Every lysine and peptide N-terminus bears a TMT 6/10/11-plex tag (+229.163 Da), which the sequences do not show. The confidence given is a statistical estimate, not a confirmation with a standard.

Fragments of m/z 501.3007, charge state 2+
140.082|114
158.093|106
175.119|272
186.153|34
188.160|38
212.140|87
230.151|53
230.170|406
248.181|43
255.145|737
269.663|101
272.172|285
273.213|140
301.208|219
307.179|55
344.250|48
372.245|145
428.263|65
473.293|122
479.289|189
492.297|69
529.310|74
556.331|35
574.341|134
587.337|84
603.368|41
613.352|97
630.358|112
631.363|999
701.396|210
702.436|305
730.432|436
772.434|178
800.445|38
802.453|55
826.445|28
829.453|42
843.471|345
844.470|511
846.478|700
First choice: AATTGVPR
Posterior probability: 0.99
Modified residues: only the fixed ones
Mass error: +0.0 ppm
Explained intensity: 65%
Bonds covered: 7 of 7
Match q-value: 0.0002
Source protein: Acyl-coenzyme A diphosphatase FITM2 (Fitm2, Q9VRJ2)
Protein positions: 372-379
Species: Drosophila melanogaster
Measured neutral mass: 1000.587 Da
Order taken from the database: none
Identified fragments: 175.12 = y1, 272.17 = y2, 428.26 = y4, 529.31 = y5, 630.36 = y6, 701.40 = y7, 301.21 = b1, 372.25 = b2, 473.29 = b3, 574.34 = b4, 631.36 = b5, 730.43 = b6, 158.09 = y1-NH3, 255.15 = y2-NH3, 556.33 = b4-H2O, 613.35 = b5-H2O, 273.21 = a1, 344.25 = a2, 603.37 = a5, 702.44 = a6, 492.30 = p-H2O 2+, 230.17 = tag ion

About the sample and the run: Material from Drosophila melanogaster was analysed. Digestion protease: trypsin. Data were collected with HCD fragmentation on Orbitrap Fusion.